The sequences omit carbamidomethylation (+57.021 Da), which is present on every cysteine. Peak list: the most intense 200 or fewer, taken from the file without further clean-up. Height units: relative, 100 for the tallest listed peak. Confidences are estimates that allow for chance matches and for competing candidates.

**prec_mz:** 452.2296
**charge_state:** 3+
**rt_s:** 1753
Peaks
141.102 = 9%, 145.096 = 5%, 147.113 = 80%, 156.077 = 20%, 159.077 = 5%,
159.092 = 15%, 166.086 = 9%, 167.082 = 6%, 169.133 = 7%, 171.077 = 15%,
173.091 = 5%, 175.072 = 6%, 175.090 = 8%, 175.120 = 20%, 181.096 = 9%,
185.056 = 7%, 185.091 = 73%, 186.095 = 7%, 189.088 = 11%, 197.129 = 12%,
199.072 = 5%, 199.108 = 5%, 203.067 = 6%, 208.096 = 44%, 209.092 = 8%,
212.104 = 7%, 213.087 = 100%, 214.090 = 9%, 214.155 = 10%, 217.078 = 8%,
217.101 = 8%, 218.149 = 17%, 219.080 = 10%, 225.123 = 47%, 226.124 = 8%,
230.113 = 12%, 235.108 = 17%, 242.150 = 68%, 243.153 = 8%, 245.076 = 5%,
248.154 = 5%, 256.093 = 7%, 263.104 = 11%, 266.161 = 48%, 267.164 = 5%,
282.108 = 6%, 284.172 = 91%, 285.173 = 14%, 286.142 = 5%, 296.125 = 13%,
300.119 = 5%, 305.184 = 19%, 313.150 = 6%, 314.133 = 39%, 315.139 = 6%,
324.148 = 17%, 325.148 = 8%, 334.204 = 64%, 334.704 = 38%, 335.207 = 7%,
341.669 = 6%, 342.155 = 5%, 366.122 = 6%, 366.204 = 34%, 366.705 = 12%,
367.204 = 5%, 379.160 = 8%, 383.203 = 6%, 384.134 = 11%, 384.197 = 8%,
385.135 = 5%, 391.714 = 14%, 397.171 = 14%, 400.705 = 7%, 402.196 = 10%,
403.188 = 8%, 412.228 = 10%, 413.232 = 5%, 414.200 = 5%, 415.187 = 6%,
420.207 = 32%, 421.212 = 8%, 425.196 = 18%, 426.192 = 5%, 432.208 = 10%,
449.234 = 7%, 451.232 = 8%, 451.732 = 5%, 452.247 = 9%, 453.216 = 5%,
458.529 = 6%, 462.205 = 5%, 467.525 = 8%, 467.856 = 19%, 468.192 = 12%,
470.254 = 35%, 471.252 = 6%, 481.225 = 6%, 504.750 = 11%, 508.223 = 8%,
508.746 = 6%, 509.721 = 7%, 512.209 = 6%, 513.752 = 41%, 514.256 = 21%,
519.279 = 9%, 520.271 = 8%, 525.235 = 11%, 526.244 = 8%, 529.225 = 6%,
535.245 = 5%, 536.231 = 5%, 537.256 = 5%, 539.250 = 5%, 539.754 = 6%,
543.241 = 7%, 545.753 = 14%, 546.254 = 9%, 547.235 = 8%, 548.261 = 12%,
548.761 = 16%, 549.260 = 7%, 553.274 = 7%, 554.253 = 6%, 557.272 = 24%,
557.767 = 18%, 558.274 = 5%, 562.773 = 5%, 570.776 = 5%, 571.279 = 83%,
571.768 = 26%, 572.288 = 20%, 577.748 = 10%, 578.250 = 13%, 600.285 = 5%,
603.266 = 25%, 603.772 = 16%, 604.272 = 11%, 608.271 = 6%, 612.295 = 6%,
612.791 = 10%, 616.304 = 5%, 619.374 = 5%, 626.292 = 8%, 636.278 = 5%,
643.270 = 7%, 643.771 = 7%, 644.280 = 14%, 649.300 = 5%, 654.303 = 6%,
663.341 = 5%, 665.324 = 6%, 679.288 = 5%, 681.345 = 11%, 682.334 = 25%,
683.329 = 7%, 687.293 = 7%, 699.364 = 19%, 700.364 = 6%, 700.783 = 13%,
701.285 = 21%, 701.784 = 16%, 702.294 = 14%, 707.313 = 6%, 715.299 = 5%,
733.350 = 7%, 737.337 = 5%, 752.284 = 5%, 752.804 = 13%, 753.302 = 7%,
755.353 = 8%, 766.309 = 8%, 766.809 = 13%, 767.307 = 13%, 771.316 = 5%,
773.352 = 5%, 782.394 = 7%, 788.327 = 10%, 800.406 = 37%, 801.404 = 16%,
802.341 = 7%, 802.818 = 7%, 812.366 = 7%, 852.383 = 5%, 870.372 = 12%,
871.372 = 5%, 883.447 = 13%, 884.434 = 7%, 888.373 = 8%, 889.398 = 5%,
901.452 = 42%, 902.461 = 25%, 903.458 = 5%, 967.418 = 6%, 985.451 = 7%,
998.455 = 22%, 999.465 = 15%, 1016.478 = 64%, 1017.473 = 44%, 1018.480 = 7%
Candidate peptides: {"IQPDTTQTWHK": "99%"}
Mods: none; Calculated monoisotopic mass: 1353.6677 Da; Precursor mass error: -0.5 ppm; Matched intensity: 34%; Bond coverage: 8 of 10; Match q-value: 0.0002; Protein match: oligopeptidase A (prlC, Q1LP49); Precursor neutral mass: 1353.667 Da
Fragment annotation:
y2	284.172
y1	147.113
b2	242.150
y8	1016.478
y2-H2O	266.161
b2-NH3	225.123
y8 isotope	1017.473
y7	901.452
int PDT	314.133
y6	800.406
y3	470.254
y5-NH3	682.334
y7 isotope	902.461
y9++	557.272
y5	699.364
int TWH	425.196
y9-NH3++	548.761
y6 isotope	801.404
imm(W)	159.092
y2 isotope	285.173
int PDT-H2O	296.125
y7-H2O	883.447
y9-H2O++	548.261
y5-H2O	681.345
y10-NH3++	612.791
int TTQT	432.208
a2	214.155
b2-NH3 isotope	226.124
b2 isotope	243.153
y7-NH3	884.434
y6-H2O	782.394
y9-NH3++ isotope	549.260
y8 2nd isotope	1018.480
y6++	400.705
int PDTTQ	543.241
y5 isotope	700.364
int PDT isotope	315.139
y8++	508.746
y5-NH3++	341.669
y10-H2O++	612.295
y7 2nd isotope	903.458
y2-H2O isotope	267.164

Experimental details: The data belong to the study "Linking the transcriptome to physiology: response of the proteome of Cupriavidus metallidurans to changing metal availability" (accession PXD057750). Sample from Cupriavidus metallidurans CH34. Sample details: medium: Tris-buffered mineral salt medium with sodium gluconate. Proteolysis was carried out with trypsin. Precursors were fragmented using HCD; instrument: Orbitrap Exploris 480.